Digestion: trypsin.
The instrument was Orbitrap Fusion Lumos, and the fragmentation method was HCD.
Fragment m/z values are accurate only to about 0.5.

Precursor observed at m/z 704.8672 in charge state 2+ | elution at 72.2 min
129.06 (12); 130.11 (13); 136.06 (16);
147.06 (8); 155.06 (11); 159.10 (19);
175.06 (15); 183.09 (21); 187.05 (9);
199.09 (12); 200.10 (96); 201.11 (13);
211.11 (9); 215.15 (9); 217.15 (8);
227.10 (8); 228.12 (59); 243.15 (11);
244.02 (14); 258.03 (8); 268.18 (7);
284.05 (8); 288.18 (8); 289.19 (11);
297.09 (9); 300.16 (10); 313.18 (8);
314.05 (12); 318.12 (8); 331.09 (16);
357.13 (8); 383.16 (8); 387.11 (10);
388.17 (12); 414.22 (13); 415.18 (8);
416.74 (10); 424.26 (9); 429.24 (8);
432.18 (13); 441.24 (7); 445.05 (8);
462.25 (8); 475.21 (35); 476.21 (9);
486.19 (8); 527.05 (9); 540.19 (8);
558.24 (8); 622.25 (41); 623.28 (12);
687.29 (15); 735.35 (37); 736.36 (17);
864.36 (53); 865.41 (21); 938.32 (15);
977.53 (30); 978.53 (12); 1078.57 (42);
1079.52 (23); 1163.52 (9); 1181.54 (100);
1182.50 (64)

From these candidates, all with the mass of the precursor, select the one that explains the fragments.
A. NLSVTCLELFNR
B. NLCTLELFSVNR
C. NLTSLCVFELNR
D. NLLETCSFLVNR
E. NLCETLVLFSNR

B, that is, NLCTLELFSVNR.

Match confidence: 0.99
Peak annotations: y1 (175.06), y2 (289.19), y3 (388.17), y4 (475.21), y5 (622.25), y6 (735.35), y7 (864.36), y8 (977.53), y9 (1078.57), y10 (1181.54), b2 (228.12), b3 (331.09), b4 (432.18), y10-H2O (1163.52), b2-NH3 (211.11), b3-H2O (313.18), b3-NH3 (314.05), b4-H2O (414.22), a2 (200.10), y4 iso1 (476.21), y5 iso1 (623.28), y6 iso1 (736.36), y7 iso1 (865.41), y8 iso1 (978.53), y9 iso1 (1079.52), y10 iso1 (1182.50)